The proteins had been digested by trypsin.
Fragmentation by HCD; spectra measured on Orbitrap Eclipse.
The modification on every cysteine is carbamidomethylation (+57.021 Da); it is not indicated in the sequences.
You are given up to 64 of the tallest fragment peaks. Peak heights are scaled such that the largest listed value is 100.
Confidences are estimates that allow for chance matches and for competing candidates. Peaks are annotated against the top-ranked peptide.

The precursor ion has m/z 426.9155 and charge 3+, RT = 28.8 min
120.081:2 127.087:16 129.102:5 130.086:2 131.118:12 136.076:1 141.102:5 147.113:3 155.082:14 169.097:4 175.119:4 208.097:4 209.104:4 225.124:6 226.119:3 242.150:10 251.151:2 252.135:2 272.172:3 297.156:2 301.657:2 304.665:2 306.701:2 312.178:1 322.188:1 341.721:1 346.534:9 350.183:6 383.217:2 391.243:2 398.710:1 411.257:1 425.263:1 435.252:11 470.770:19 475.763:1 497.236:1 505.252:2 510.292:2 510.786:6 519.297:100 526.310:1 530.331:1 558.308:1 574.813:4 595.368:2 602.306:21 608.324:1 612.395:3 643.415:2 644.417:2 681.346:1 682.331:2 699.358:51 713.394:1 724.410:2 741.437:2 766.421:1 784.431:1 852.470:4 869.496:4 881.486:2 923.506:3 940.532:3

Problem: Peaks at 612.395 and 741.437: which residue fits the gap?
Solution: Subtraction gives 129.042, which matches the residue mass of glutamate (E) (129.043).

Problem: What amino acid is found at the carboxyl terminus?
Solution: Arginine [R].

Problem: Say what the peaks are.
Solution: 141.102: PA-CO internal, 169.097: PA internal, 175.119: y(1), 225.124: b(2)-NH3, 226.119: QP internal, 242.150: b(2), 272.172: y(2), 297.156: QPA internal, 306.701: y(5)^2, 346.534: y(10)^3, 435.252: y(8)^2, 470.770: y(9)^2, 497.236: PAGAEA internal, 510.292: y(10)-H2O^2, 510.786: y(10)-NH3^2, 519.297: y(10)^2, 574.813: y(11)-NH3^2, 595.368: y(5)-NH3, 612.395: y(5), 724.410: y(6)-NH3, 741.437: y(6), 852.470: y(8)-NH3, 869.496: y(8), 923.506: y(9)-NH3, 940.532: y(9)

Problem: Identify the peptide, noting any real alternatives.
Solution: LQPAGAEAIRPR
Confidence: very high, 99%
Looks chimeric with: GPPPSWGR, 2+, precursor 427.22. Ions: 155.082: b(2), 252.135: b(3), 505.252: y(4), 602.306: y(5), 699.358: y(6)